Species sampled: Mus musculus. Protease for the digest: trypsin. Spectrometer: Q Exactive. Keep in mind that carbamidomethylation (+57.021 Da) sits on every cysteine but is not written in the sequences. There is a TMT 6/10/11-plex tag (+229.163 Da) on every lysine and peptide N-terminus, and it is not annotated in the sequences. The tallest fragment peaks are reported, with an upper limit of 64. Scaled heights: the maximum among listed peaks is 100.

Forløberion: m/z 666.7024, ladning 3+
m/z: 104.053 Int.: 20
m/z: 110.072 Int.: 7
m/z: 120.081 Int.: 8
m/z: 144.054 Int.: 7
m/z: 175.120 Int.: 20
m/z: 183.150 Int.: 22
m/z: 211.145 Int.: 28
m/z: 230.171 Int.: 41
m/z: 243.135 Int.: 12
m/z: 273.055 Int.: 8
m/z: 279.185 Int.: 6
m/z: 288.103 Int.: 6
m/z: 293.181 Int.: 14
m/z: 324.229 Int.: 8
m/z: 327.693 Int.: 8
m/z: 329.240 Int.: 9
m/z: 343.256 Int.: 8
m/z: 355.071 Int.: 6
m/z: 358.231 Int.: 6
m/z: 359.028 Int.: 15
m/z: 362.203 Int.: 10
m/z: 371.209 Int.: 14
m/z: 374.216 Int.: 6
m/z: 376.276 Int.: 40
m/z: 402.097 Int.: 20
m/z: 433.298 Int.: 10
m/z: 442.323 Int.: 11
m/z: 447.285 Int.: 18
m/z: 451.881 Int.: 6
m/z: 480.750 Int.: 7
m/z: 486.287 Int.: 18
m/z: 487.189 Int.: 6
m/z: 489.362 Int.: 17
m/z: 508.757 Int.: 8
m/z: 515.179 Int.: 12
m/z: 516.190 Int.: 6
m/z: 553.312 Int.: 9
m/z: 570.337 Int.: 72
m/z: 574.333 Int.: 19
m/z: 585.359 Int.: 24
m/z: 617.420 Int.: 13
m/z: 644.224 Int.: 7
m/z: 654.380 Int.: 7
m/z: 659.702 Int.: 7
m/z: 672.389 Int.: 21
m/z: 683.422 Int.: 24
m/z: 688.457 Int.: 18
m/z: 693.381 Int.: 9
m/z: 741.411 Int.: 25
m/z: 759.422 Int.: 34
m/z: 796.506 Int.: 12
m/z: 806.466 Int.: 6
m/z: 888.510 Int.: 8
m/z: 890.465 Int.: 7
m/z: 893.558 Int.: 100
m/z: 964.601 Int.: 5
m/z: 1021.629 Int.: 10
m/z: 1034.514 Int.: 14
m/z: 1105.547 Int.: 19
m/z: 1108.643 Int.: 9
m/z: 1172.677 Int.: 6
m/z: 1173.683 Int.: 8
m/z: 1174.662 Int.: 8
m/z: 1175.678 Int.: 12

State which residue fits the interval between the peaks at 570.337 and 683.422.
The gap equals 113.085 and corresponds to leucine or isoleucine (L/I), which has a residue mass of 113.084.

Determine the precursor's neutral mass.
Take the m/z, subtract 1.00728, multiply what remains by 3, and you get 1997.085 Da.

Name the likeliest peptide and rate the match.
QQVSSMSGAPLLPQGLR
Certainty: secure

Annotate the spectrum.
[(175.12, "y1"), (570.34, "y5"), (683.42, "y6"), (796.51, "y7"), (893.56, "y8"), (447.29, "y8(2+)"), (964.60, "y9"), (1021.63, "y10"), (1108.64, "y11"), (358.23, "b1"), (486.29, "b2"), (585.36, "b3"), (672.39, "b4"), (759.42, "b5"), (890.47, "b6"), (1034.51, "b8"), (1105.55, "b9"), (553.31, "y5-NH3"), (654.38, "b4-H2O"), (741.41, "b5-H2O"), (183.15, "int. PL-CO"), (211.15, "int. PL"), (324.23, "int. PLL"), (104.05, "immonium M"), (230.17, "cleaved tag")]

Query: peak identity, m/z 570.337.
The ion y5 gives the peak at m/z 570.337; it corresponds to the last 5 residues (PQGLR), charge 1+.

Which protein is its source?
Microtubule-associated protein tau (Mapt, P10637), residues 131 to 147.